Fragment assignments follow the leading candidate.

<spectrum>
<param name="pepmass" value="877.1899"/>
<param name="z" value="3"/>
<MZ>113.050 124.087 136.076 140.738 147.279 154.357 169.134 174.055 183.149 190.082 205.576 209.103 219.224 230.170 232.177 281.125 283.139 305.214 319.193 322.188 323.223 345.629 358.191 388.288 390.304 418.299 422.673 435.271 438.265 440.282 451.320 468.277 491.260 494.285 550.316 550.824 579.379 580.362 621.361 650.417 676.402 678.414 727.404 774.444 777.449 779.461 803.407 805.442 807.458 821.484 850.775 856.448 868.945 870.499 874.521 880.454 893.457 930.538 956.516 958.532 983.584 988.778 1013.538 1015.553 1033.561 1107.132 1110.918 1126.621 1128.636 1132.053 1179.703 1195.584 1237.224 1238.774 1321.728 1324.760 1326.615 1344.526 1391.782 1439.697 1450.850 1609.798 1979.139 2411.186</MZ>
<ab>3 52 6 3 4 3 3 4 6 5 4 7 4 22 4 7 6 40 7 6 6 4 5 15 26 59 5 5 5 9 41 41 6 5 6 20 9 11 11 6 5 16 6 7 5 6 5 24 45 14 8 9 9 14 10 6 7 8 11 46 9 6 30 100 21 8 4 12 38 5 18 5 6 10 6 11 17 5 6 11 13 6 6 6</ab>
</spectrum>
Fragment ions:
- y1 +K(+304.21), 451.32
- y2 +Q, 579.38
- y4 +TW(+3.99), 870.50
- y5 +I, 983.58
- y7 +PV, 1179.70
- y9 +PD, 1391.78
- b1 +(+304.21)-I, 418.30
- b6, 1238.77
- b8 +PD, 1450.85
- a1, 390.30
- tag ion, 305.21
Best candidate: (+304.21)-IPFSGK(+304.21)PDPVITW(+3.99)QK(+304.21) (confidence 0.90)
Theoretical neutral mass: 2628.5461 Da
Share of listed intensity explained: 22%
From protein: Titin (Ttn, A2ASS6)
Order not shown by the fragments: P2-K6, P7-D8, P9-V10, T12-W13

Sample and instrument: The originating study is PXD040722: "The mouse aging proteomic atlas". Species of origin: Mus musculus. Sample details: strain: C57BL/6J; genotype: wild type; mixed in run: ages 6, 15, 24 and 30 months. The digest was prepared with trypsin. Instrument for these spectra: Orbitrap Fusion Lumos.